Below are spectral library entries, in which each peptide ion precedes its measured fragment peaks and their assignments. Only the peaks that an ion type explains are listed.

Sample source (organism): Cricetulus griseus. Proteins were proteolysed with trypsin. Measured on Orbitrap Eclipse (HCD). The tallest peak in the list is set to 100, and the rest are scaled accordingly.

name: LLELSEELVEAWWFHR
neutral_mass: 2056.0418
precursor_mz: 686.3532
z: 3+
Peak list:
159.092 [7] [Imm-W],
175.118 [19] [y1],
189.087 [3] [internal SE-CO],
199.071 [4] [internal SE-H2O],
199.180 [100] [a2],
201.124 [4] [internal LS],
213.159 [3] [internal LV],
215.139 [18] [internal LE-CO],
217.081 [14] [internal SE],
225.123 [3] [internal LE-H2O],
227.175 [47] [b2],
243.133 [19] [internal LE],
259.091 [5] [internal EE],
328.113 [3] [internal SEE-H2O],
330.165 [3] [internal ELS],
346.123 [20] [internal SEE],
354.166 [4] [internal EEL-H2O],
356.218 [19] [b3],
372.173 [4] [internal EEL],
459.244 [14] [y3],
565.781 [5] [y8++],
622.321 [3] [y9++],
622.823 [3] [y9++ M+1],
645.324 [28] [y4],
742.365 [3] [y11-H2O++],
794.880 [18] [y12++],
796.399 [3] [b7-H2O],
814.414 [3] [b7],
831.403 [30] [y5],
851.427 [8] [y13++],
851.923 [16] [y13++ M+1],
902.439 [36] [y6],
906.942 [5] [y14-H2O++],
915.939 [17] [y14++],
972.484 [7] [y15++],
1013.478 [2] [y7-H2O],
1031.483 [56] [y7],
1130.547 [35] [y8],
1243.636 [17] [y9],
1372.666 [10] [y10],
1501.727 [5] [y11],
1588.753 [5] [y12],
1589.759 [7] [y12 M+1]
Confidence: 99%

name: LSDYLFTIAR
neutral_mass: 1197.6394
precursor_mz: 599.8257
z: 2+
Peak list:
136.076 [30] [Imm-Y],
173.128 [42] [a2],
175.118 [19] [y1],
183.113 [14] [b2-H2O],
201.123 [38] [b2],
246.155 [8] [y2],
249.160 [9] [internal YL-CO],
251.102 [12] [internal DY-CO],
277.154 [5] [internal YL],
279.097 [7] [internal DY],
298.139 [21] [b3-H2O],
316.150 [33] [b3],
359.239 [10] [y3],
366.131 [16] [internal SDY],
392.179 [4] [internal DYL],
424.223 [4] [internal YLF],
451.219 [12] [a4],
460.287 [33] [y4],
479.214 [12] [b4],
590.332 [4] [y5-NH3],
607.354 [100] [y5],
720.440 [63] [y6],
883.500 [41] [y7],
998.532 [50] [y8],
1067.549 [8] [y9-H2O],
1068.536 [5] [y9-NH3],
1085.558 [47] [y9]
Confidence: 99%

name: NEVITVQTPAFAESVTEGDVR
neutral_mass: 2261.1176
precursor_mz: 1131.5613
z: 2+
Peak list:
175.119 [6] [y1],
201.125 [3] [internal TV],
215.139 [3] [internal IT],
216.098 [5] [a2],
226.082 [4] [b2-H2O],
228.134 [4] [internal VQ],
244.092 [42] [b2],
274.187 [25] [y2],
314.208 [4] [internal VIT],
315.167 [7] [a3],
325.151 [3] [b3-H2O],
329.183 [5] [internal TVQ],
343.160 [71] [b3],
430.229 [5] [internal TVQT],
446.239 [6] [y4],
456.244 [16] [b4],
539.281 [20] [b5-H2O],
557.294 [11] [b5],
638.350 [26] [b6-H2O],
656.360 [6] [b6],
676.325 [9] [y6],
689.332 [3] [y13++],
775.390 [3] [y7],
784.409 [3] [b7],
862.422 [10] [y8],
867.462 [6] [b8-H2O],
868.452 [6] [b8-NH3],
885.472 [6] [b8],
991.474 [5] [y9],
1062.504 [14] [y10],
1209.579 [5] [y11],
1210.585 [6] [y11 M+1],
1280.627 [3] [y12],
1377.664 [100] [y13],
1478.710 [43] [y14],
1588.769 [9] [y15-H2O],
1589.743 [20] [y15-NH3],
1606.768 [55] [y15],
1705.856 [17] [y16],
1788.883 [3] [y17-H2O],
1789.856 [3] [y17-NH3],
1806.889 [32] [y17]
Confidence: 99%